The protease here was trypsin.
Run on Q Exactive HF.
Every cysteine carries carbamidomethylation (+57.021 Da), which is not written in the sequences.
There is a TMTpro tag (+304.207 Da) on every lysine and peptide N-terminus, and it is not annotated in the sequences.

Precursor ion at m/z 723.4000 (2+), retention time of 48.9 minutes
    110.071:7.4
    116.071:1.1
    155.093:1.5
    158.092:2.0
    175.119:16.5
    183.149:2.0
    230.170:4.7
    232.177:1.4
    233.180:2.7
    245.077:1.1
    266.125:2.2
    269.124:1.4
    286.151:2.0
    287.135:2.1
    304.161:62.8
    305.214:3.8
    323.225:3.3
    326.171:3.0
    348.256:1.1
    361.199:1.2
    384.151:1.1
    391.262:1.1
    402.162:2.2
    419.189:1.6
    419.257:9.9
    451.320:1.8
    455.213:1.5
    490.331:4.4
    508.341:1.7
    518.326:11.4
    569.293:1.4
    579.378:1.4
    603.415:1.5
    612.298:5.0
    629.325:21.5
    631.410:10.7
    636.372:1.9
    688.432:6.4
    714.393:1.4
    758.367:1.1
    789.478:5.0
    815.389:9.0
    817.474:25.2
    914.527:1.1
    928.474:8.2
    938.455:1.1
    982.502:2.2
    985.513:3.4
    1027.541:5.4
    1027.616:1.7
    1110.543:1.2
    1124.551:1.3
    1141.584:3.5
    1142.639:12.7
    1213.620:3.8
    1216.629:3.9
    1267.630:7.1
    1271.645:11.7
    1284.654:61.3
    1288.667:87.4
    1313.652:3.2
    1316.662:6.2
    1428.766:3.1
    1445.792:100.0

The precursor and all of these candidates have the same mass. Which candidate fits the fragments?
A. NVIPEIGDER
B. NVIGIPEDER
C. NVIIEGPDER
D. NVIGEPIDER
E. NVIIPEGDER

Answer: D

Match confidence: secure
Explained peaks: 175.12 -> y1, 304.16 -> y2, 419.19 -> y3, 629.33 -> y5, 758.37 -> y6, 815.39 -> y7, 928.47 -> y8, 1027.54 -> y9, 419.26 -> b1, 518.33 -> b2, 631.41 -> b3, 688.43 -> b4, 817.47 -> b5, 914.53 -> b6, 1027.62 -> b7, 1142.64 -> b8, 158.09 -> y1-17, 286.15 -> y2-18, 287.14 -> y2-17, 402.16 -> y3-17, 612.30 -> y5-17, 391.26 -> a1, 490.33 -> a2, 603.42 -> a3, 789.48 -> a5, 714.39 -> precursor-18(2+), 1445.79 -> precursor, 326.17 -> PID internal, 455.21 -> EPID internal, 305.21 -> cleaved tag